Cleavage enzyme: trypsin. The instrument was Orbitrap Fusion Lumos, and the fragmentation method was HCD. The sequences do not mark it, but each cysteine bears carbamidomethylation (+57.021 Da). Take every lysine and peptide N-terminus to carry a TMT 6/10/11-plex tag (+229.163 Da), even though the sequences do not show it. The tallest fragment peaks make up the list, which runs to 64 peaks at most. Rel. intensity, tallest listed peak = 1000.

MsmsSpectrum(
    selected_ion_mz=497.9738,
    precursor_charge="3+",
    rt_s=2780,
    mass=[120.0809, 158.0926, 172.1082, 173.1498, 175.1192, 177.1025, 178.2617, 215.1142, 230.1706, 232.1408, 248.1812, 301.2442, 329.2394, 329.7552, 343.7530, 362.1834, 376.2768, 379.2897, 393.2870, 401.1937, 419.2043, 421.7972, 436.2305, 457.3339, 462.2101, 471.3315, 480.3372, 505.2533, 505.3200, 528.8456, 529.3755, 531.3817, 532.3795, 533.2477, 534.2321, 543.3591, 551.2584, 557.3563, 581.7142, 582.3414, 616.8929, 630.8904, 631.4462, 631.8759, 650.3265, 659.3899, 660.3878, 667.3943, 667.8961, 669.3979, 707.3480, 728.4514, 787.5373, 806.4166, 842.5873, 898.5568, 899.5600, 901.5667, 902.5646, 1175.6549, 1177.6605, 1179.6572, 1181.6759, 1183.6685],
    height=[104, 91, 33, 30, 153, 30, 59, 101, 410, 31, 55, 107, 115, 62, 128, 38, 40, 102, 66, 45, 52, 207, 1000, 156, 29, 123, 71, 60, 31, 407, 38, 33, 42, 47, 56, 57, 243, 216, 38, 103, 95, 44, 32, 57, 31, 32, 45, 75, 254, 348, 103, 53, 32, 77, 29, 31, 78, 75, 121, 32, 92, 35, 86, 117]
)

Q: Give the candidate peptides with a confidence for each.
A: VKVGVN(deam)GFGR (prob. 0.99)

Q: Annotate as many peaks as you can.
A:
  120.08 imm(F)
  158.09 y1-NH3
  175.12 y1
  215.11 y2-NH3
  230.17 tag ion
  232.14 y2
  301.24 a1
  329.24 b1
  343.75 b2++
  362.18 y3-NH3
  393.29 b3++
  419.20 y4-NH3
  421.80 b4++
  436.23 y4
  457.33 int. KV
  471.33 b5++
  528.85 b6++
  534.23 y5-NH3
  551.26 y5
  557.36 b7++
  582.34 y9++
  630.89 b8++
  650.33 y6
  707.35 y7
  806.42 y8
  842.59 b4

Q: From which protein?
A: Glyceraldehyde-3-phosphate dehydrogenase (GAPDH, P17244), residues 2 to 11; it is shared, with other genes numbering 9.

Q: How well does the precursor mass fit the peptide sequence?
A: The error is +1.4 ppm relative to the theoretical m/z of 497.9731.

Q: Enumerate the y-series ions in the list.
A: y1, y2, y4, y5, y6, y7, y8 and y9.